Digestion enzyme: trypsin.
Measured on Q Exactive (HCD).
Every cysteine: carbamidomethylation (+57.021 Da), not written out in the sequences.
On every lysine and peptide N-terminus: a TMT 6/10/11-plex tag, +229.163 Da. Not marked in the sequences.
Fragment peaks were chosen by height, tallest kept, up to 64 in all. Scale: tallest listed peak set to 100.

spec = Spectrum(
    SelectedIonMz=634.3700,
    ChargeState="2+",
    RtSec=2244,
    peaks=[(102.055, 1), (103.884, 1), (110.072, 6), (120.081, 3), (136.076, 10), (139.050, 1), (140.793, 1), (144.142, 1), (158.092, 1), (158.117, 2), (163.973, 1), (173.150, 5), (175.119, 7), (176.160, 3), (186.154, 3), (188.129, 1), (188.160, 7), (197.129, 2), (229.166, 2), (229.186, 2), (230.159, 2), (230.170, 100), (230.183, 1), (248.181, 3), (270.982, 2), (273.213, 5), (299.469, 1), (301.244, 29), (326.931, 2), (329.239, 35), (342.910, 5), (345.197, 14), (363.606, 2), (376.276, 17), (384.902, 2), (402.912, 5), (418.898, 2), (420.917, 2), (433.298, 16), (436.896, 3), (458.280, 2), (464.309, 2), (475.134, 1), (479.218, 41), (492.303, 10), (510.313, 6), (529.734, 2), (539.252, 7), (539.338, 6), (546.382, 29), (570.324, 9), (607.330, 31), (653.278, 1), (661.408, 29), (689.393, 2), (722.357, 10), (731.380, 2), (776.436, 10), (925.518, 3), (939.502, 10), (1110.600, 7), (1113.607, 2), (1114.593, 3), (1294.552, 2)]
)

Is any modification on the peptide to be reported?
Yes, it is modified: deamidation on N3.

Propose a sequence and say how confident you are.
VYN[Deamidated]DIGK
P(correct): 99%

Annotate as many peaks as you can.
136.076: immonium Y, 230.170: tag ion, 301.244: a1, 329.239: b1, 376.276: y1, 433.298: y2, 464.309: a2, 492.303: b2, 546.382: y3, 607.330: b3, 661.408: y4, 722.357: b4, 776.436: y5, 939.502: y6

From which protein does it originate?
Kinesin-like protein KIF1B (Kif1b, Q60575), residues 73 to 79.